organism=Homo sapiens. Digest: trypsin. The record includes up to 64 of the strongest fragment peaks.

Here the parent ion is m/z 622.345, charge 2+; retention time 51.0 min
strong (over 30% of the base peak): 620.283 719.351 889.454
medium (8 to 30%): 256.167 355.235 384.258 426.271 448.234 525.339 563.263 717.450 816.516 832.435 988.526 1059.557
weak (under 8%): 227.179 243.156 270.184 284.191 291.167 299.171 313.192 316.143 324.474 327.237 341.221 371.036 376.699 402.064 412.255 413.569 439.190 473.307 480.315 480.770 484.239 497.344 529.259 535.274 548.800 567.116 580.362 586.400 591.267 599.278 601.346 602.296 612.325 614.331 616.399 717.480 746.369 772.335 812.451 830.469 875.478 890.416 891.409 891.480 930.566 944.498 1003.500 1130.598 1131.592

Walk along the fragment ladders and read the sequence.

Taking the precursor at m/z 622.345 with its charge of 2+, we get a neutral mass of 1242.675 Da.

Starting from water plus a proton (19.018), the y series reads from the C-terminus:
y? 448.234: +429.216 = an unassigned stretch
y? 563.263: +115.029 = D
y? 620.283: +57.020 = G
y? 719.351: +99.068 = V
y? 832.435: +113.084 = L/I
y? 889.454: +57.019 = G
y? 988.526: +99.072 = V
y? 1059.557: +71.031 = A
y? 1130.598: +71.041 = A
What is left from the last y ion to MH+: 113.08 = L/I

b ladder (N-terminus first), start = proton (1.007):
b? 256.167: +255.160 = a gap that could be R + V
b? 355.235: +99.068 = V
b? 412.255: +57.020 = G
b? 525.339: +113.084 = L/I

These steps get as far as LAAVGLVGD[429.216], leaving the gaps open. Any L could be I.

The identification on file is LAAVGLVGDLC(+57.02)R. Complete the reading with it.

429.216 Da is LC(+57.02)R, whose residues add up to 429.216.
The whole peptide comes to 1242.675 Da, against 1242.675 measured.

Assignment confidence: firm, 99%
Interpreted peaks:
256.167 → b3+
299.171 → int AAVG
327.237 → a4+
341.221 → int AVGL
355.235 → b4+
384.258 → a5+
412.255 → b5+
448.234 → y3+
497.344 → a6+
525.339 → b6+
563.263 → y4+
620.283 → y5+
719.351 → y6+
832.435 → y7+
889.454 → y8+
988.526 → y9+
1059.557 → y10+
1130.598 → y11+
1131.592 → y11+ 13C